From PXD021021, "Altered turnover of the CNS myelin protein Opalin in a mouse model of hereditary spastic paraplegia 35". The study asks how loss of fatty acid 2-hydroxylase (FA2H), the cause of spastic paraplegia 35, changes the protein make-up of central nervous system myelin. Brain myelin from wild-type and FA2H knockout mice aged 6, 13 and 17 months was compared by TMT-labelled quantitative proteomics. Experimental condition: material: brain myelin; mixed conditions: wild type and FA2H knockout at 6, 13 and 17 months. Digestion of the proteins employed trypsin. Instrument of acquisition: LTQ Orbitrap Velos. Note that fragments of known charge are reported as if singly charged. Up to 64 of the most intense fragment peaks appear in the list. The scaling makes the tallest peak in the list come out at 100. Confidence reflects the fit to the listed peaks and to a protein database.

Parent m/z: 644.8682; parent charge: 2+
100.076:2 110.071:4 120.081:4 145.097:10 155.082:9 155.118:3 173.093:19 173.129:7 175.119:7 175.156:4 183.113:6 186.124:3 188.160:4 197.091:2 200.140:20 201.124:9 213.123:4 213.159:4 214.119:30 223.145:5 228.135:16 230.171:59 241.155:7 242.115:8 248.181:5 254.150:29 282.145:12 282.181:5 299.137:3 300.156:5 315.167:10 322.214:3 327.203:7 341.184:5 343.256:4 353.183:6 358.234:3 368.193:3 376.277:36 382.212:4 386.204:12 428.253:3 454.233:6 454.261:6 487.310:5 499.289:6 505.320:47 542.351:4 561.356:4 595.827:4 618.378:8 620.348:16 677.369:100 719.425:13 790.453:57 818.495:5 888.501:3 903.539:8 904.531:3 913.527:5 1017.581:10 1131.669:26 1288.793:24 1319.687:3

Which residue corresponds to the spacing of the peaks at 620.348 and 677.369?
Here the gap is 57.021, a match for glycine (G) with its residue mass of 57.021.

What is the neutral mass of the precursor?
A neutral mass of 1287.722 Da follows from (m/z − 1.00728) × 2.

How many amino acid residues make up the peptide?
Number of residues: 10.

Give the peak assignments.
- y1 +K(tmt), 376.277
- y2 +E, 505.320
- y3 +D, 620.348
- y4 +G, 677.369
- y5 +L, 790.453
- y6 +L, 903.539
- y7 +N, 1017.581
- b2 +AT, 173.093
- b4 +VN, 386.204
- b5 +L, 499.289
- y2-H2O, 487.310
- b2-H2O, 155.082
- b3-H2O, 254.150
- b4-H2O, 368.193
- a2, 145.097
- int. TV-CO, 173.129
- int. TV-H2O, 183.113
- int. VN-CO, 186.124
- int. NL-CO, 200.140
- int. TV, 201.124
- int. VN, 214.119
- int. NL, 228.135
- int. TVN, 315.167
- int. VNL, 327.203
- int. TVNL, 428.253
- whole tag, 230.171

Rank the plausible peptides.
ATVNLLGDEK(tmt)
How sure: secure
Next best: none close

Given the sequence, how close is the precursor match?
Expected m/z 644.8691; deviation -1.5 ppm.

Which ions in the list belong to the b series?
b2, b4 and b5.

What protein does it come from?
Receptor expression-enhancing protein (Reep5, G3X8R0), residues 177 to 186.